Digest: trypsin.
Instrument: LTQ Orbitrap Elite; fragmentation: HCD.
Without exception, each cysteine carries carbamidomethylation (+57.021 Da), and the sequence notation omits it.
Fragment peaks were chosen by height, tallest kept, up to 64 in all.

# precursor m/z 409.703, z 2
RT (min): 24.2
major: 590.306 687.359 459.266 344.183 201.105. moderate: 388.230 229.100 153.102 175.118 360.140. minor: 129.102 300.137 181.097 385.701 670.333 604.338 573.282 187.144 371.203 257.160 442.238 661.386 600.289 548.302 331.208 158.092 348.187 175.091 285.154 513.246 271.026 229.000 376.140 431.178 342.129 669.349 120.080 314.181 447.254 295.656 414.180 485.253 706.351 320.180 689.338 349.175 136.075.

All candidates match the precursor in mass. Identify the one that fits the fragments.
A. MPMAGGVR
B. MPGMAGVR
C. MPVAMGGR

A

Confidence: 0.99
Labelled peaks: y_1-NH3 at 158.092, y_1 at 175.118, a_2 at 201.105, b_2 at 229.100, y_2-NH3 at 257.160, int AGGV at 285.154, y_6++ at 295.656, int PMA at 300.137, y_3-NH3 at 314.181, y_3 at 331.208, b_3-H2O at 342.129, y_7++ at 344.183, b_3 at 360.140, y_4-NH3 at 371.203, y_4 at 388.230, int PMAGG at 414.180, b_4 at 431.178, y_5-NH3 at 442.238, y_5 at 459.266, int PMAGGV at 513.246, y_6-NH3 at 573.282, y_6 at 590.306, y_7-NH3 at 670.333, y_7 at 687.359